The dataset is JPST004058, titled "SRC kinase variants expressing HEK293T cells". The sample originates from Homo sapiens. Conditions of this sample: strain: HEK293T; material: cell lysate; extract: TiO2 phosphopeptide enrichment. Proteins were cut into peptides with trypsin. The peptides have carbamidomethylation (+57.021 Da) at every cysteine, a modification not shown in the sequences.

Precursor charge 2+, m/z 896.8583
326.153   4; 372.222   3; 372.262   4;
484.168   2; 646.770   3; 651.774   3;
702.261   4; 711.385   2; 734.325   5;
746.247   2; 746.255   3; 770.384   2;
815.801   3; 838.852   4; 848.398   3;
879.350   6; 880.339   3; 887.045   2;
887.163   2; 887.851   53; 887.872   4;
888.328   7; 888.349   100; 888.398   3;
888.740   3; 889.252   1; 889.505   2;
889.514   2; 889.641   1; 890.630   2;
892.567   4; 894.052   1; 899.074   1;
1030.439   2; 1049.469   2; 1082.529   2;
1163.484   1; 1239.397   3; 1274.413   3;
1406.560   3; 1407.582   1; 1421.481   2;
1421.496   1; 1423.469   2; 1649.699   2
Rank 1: QEEDEDY(+79.97)REFPQK, probability 0.90
Modifications: phosphorylation on Y7
Precursor mass error: +1.8 ppm
Bonds covered: 4 of 12
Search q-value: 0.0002
Species: Homo sapiens
Peak identities:
mz,ion
888.35,precursor-NH3 2+
887.85,precursor-H2O 2+
372.22,y3
1274.41,b9
1406.56,y10
484.17,b4-H2O
1030.44,y7-NH3
746.25,b6
1421.50,b10